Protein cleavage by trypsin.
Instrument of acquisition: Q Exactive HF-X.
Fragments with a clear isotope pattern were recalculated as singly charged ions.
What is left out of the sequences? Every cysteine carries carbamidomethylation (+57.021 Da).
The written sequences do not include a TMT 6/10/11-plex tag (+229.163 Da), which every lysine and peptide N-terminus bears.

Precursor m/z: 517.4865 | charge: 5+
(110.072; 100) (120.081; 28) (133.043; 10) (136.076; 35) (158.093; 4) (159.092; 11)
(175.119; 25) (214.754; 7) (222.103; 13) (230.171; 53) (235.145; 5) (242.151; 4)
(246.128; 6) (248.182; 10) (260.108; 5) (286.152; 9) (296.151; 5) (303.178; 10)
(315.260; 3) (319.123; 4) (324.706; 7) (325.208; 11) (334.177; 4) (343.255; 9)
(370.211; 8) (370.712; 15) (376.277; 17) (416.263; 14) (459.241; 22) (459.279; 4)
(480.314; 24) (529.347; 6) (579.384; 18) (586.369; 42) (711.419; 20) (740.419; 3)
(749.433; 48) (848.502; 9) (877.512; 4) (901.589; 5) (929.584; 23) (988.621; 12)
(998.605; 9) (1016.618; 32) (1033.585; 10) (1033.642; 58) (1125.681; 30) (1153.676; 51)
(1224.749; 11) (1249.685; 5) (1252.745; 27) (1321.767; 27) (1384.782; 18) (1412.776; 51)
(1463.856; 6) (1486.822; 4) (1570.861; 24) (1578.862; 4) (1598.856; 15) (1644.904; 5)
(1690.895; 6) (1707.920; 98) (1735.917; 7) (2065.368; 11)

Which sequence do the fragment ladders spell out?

The precursor is at m/z 517.4865, its charge is 5+, and its neutral mass is 2582.396 Da.

From a start of water plus a proton (19.018), the y ions read from the C-terminal end:
y1 175.119: +156.101 = R
y2 303.178: +128.059 = Q
y3 416.263: +113.085 = L/I
y4 529.347: +113.084 = L/I
y5 586.369: +57.022 = G
y6 749.433: +163.064 = Y
y7 848.502: +99.069 = V
Step from the final y ion to the whole peptide (MH+): 1734.90 = unidentified residues

The b series is read from the N-terminus and starts from a proton (1.007):
b2 459.241: +458.234 = a mass that would fit D + N, after taking off the terminal +229.16
b4 929.584: +470.343 = a mass that would fit K(+229.16) + L/I
b5 1016.618: +87.034 = S
b6 1153.676: +137.058 = H
b7 1252.745: +99.069 = V
b8 1412.776: +160.031 = C(+57.02)
b9 1598.856: +186.080 = W
b10 1735.917: +137.061 = H

Partial sequence: [gap 458.234][gap 470.343]SHVCWHVYGLLQR. Each L may be isoleucine.

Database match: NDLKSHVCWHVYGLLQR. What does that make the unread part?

[TMT6plex]-ND accounts for the 458.234 gap (calc. 458.233).
LK[TMT6plex] accounts for the 470.343 gap (calc. 470.342).
Its calculated mass is 2582.395 Da, and the precursor gives 2582.396.

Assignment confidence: secure
Peak labels: 175.119 -> y1, 303.178 -> y2, 416.263 -> y3, 529.347 -> y4, 586.369 -> y5, 749.433 -> y6, 848.502 -> y7, 459.241 -> b2, 929.584 -> b4, 1016.618 -> b5, 1153.676 -> b6, 1252.745 -> b7, 1412.776 -> b8, 1598.856 -> b9, 1735.917 -> b10, 158.093 -> y1-NH3, 286.152 -> y2-NH3, 998.605 -> b5-H2O, 901.589 -> a4, 988.621 -> a5, 1125.681 -> a6, 1224.749 -> a7, 1384.782 -> a8, 1570.861 -> a9, 1707.920 -> a10, 242.151 -> internal LQ, 260.108 -> internal VC, 334.177 -> internal YGL, 110.072 -> imm. H, 133.043 -> imm. C(cam), 136.076 -> imm. Y, 159.092 -> imm. W, 230.171 -> whole tag